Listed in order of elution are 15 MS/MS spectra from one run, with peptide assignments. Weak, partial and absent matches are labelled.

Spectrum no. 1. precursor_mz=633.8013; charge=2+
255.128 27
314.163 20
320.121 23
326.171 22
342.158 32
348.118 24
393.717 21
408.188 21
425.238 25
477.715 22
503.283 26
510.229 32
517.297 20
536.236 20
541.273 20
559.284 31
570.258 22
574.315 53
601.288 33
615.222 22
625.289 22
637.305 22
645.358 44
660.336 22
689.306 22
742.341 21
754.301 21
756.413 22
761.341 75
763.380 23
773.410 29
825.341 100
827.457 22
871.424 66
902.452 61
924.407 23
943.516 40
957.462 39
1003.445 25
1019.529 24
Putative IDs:
#1 SNYEQAALNEK 99%
Calculated monoisotopic mass: 1265.5888 Da
Annotated peaks: 503.283: y4 | 574.315: y5 | 645.358: y6 | 773.410: y7 | 902.452: y8 | 348.118: b3-NH3 | 625.289: precursor-NH3^2

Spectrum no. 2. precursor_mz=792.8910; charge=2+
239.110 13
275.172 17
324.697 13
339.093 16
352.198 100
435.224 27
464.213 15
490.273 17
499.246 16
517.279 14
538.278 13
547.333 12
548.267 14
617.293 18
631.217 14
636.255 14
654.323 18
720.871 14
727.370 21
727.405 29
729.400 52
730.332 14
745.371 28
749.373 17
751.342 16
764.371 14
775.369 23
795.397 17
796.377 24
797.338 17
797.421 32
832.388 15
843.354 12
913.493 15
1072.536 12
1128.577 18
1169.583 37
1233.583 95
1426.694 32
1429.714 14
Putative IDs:
#1 THIPVGAASM[Oxidation]NDISR 90%
Calculated monoisotopic mass: 1583.7726 Da
Annotated peaks: 751.342: y6 | 1233.583: y12 | 617.293: y12^2 | 239.110: b2 | 352.198: b3 | 548.267: b11^2 | 1072.536: y11-CH4SO | 1169.583: y12-CH4SO | 729.400: b8-H2O

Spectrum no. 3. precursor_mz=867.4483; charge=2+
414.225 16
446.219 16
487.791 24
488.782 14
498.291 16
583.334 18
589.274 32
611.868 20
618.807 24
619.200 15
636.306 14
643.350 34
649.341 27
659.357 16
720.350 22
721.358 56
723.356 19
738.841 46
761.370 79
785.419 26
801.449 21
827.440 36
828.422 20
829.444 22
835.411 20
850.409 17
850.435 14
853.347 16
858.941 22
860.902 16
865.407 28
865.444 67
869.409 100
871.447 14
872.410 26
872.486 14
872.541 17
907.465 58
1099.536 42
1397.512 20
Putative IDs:
#1 LVLGDHGSQPSPSNVAR 90%
Calculated monoisotopic mass: 1732.8856 Da
Annotated peaks: 643.350: y6 | 827.440: y8 | 414.225: y8^2 | 1099.536: y11 | 618.807: y12^2 | 761.370: y15^2 | 498.291: b5 | 907.465: b9 | 858.941: precursor-NH3^2

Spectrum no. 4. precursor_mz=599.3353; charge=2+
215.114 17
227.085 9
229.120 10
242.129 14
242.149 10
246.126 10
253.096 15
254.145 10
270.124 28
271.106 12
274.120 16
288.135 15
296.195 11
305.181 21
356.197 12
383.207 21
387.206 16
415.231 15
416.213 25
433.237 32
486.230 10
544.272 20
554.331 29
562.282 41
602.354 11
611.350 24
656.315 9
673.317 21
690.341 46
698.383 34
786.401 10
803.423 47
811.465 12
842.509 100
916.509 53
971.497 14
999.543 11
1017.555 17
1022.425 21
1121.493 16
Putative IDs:
#1 IIC[Carbamidomethyl]LSGPPGVGK 90%
Calculated monoisotopic mass: 1196.6587 Da
Annotated peaks: 554.331: y6 | 611.350: y7 | 698.383: y8 | 811.465: y9 | 971.497: y10 | 387.206: b3

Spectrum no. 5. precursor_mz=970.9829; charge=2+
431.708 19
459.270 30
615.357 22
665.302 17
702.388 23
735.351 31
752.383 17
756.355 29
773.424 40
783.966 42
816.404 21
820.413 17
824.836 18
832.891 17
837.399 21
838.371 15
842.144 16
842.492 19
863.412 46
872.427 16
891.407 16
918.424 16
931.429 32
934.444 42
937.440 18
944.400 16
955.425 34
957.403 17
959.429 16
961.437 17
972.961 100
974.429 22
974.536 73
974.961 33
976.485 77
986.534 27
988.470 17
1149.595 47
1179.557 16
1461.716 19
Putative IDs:
#1 GSSLSSSSVYNVASGVANVR 90%
Calculated monoisotopic mass: 1939.9599 Da
Annotated peaks: 459.270: y4 | 615.357: y6 | 702.388: y7 | 773.424: y8 | 986.534: y10 | 1149.595: y11 | 955.425: b10

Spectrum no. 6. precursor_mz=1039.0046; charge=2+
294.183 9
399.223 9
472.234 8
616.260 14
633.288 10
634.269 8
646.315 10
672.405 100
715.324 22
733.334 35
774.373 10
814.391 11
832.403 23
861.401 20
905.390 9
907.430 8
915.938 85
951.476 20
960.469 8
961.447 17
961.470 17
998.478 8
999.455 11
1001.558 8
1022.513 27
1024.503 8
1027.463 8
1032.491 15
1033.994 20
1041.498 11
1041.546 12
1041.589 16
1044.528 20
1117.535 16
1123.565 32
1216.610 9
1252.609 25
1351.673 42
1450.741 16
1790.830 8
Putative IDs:
#1 FVPETSDELVVSGAGDAEVR 90%
Calculated monoisotopic mass: 2076.0011 Da
Annotated peaks: 646.315: y6 | 774.373: y8 | 861.401: y9 | 960.469: y10 | 915.938: y18^2 | 905.390: b8 | 1117.535: b10 | 1216.610: b11 | 472.234: y10-NH3^2 | 907.430: y18-NH3^2

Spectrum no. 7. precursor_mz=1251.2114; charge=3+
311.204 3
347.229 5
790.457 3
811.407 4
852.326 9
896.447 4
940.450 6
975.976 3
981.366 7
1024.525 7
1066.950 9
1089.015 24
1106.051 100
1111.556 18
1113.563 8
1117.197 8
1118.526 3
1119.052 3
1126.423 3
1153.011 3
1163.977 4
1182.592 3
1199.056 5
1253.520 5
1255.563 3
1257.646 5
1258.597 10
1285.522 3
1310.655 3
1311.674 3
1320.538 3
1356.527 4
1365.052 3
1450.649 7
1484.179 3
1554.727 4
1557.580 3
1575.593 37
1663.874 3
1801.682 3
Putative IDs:
#1 TEDEDYVEGSETGYPEASGNPVDGAASPSATTGYVTK 90%
Calculated monoisotopic mass: 3750.6180 Da
Annotated peaks: 347.229: y3 | 1024.525: y10 | 1111.556: y11 | 1182.592: y12 | 1310.655: y14 | 811.407: y17^2 | 940.450: y20^2 | 975.976: y21^2 | 1089.015: y23^2 | 1199.056: y25^2 | 1450.649: y30^2 | 852.326: b7 | 981.366: b8 | 1575.593: b14 | 1801.682: b16 | 1557.580: b14-H2O

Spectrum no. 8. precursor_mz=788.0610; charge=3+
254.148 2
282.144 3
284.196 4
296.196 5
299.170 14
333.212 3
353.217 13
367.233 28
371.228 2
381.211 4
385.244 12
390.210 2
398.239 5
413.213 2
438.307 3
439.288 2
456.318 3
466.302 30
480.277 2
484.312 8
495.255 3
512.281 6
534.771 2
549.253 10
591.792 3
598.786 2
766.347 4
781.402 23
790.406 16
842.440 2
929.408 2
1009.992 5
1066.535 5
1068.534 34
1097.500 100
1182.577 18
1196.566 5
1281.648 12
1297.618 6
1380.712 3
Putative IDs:
#1 VMIDESNLADYVGKPVFHAEK 60%
#2 anything else 40%
Annotated peaks: 1009.992: y18^2 | 1066.535: y19^2

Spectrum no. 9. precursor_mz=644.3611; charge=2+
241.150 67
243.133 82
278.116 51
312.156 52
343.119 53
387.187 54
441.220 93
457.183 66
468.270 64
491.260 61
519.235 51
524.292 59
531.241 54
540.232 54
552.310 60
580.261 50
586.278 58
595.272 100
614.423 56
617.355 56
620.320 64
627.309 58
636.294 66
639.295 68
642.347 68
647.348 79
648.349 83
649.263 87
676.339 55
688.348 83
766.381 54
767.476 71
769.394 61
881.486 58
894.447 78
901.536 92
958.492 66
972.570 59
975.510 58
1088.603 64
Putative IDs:
#1 LSDASAEIAGILK 90%
Calculated monoisotopic mass: 1286.7082 Da
Annotated peaks: 614.423: y6 | 901.536: y9 | 972.570: y10 | 387.187: b4

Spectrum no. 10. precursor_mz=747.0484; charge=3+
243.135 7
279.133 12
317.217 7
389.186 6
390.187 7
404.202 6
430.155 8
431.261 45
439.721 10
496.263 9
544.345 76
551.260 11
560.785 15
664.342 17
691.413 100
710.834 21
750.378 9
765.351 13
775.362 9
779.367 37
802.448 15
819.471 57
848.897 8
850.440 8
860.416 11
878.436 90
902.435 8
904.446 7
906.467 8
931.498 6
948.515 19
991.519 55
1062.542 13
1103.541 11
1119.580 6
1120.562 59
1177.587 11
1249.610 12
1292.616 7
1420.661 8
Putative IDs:
#1 DVEHNAADVIIDAGGTWKVTK 60%
#2 anything else 40%
Annotated peaks: 819.471: y7 | 1062.542: y10 | 948.515: y18^2 | 1177.587: b11 | 1292.616: b12 | 1420.661: b14 | 710.834: b14^2 | 802.448: y7-NH3

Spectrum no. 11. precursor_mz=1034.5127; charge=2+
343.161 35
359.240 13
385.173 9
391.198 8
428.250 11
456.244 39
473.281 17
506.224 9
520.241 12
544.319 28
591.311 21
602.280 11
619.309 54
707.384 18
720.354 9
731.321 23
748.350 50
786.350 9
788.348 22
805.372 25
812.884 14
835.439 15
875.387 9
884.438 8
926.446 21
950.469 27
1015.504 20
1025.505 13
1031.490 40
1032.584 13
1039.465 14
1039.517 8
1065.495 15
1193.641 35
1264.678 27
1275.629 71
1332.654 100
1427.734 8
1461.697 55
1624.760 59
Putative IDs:
#1 EATNGPAYAPIVAYESSSLK 60%
#2 anything else 40%
Annotated peaks: 884.438: y8 | 1193.641: y11 | 1264.678: y12 | 1427.734: y13 | 875.387: b9 | 786.350: b8-H2O | 1025.505: precursor-H2O^2

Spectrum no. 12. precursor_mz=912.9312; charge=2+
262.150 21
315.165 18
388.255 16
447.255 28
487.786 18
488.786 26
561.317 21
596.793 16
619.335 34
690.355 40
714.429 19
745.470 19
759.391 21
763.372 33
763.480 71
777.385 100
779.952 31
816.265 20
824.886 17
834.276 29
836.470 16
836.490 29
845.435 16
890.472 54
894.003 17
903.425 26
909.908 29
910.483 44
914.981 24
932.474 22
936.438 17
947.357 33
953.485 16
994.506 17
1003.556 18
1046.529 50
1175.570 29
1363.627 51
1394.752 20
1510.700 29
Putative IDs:
#1 SNIFGMEGNMDQLLQK 90%
Calculated monoisotopic mass: 1823.8546 Da
Annotated peaks: 388.255: y3 | 1046.529: y9 | 1175.570: y10 | 1363.627: y12 | 1510.700: y13 | 315.165: b3

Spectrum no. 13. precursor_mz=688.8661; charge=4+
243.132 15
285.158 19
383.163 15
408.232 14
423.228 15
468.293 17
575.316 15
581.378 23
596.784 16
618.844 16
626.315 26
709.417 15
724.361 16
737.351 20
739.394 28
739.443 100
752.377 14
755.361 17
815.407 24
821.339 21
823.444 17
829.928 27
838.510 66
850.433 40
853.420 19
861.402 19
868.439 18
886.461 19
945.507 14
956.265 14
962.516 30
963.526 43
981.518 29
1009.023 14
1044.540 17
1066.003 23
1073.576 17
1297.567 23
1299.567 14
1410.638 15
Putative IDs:
#1 ELDGKPDLIIGNYSDGNLVASLLAHK 90%
Calculated monoisotopic mass: 2751.4443 Da
Annotated peaks: 468.293: y4 | 581.378: y5 | 739.443: y7 | 838.510: y8 | 829.928: y16^2 | 886.461: y17^2 | 243.132: b2 | 755.361: b7 | 868.439: b8 | 981.518: b9 | 737.351: b7-H2O | 850.433: b8-H2O | 963.526: b9-H2O

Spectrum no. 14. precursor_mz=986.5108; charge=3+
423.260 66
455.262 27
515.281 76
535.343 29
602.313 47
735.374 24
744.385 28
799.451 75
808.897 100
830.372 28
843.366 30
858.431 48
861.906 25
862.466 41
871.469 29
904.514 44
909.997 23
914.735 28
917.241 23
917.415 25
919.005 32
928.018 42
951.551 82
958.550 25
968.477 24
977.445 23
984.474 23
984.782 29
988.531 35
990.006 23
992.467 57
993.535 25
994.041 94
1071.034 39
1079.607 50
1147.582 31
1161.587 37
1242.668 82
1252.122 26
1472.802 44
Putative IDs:
#1 NNLLNKPFSETTQEVYQNLSTIYLK 90%
Calculated monoisotopic mass: 2956.5182 Da
Annotated peaks: 423.260: y3 | 951.551: y8 | 1079.607: y9 | 1242.668: y10 | 1252.122: y21^2 | 455.262: b4 | 744.385: b13^2 | 808.897: b14^2 | 858.431: b15^2 | 735.374: b13-H2O^2

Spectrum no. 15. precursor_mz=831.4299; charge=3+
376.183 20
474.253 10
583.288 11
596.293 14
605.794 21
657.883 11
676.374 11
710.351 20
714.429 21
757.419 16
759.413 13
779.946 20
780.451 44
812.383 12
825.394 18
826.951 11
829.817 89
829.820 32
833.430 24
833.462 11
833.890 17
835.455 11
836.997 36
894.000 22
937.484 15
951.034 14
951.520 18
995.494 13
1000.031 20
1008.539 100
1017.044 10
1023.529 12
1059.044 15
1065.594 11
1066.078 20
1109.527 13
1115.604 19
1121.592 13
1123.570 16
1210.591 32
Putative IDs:
#1 FVEAC[Carbamidomethyl]LEETVVVYVDHLLTQK 90%
Calculated monoisotopic mass: 2491.2669 Da
Annotated peaks: 657.883: y11^2 | 1023.529: y17^2 | 1123.570: y19^2 | 376.183: b3 | 1059.044: b18^2

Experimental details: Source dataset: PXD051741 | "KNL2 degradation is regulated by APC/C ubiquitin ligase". organism=Arabidopsis thaliana. GS-tagged KNL2 was affinity-purified on IgG magnetic beads from PSB-D cell extracts, separated by SDS-PAGE, and the gel lanes were sliced and digested in-gel with trypsin. Peptides were run on a C18 nanoLC coupled to a maXis plus UHR-QTOF with DDA and CID. Sample conditions: extract: IgG bead affinity purification, in-gel tryptic digest. Enzyme used for proteolysis: trypsin. Which instrument? maXis.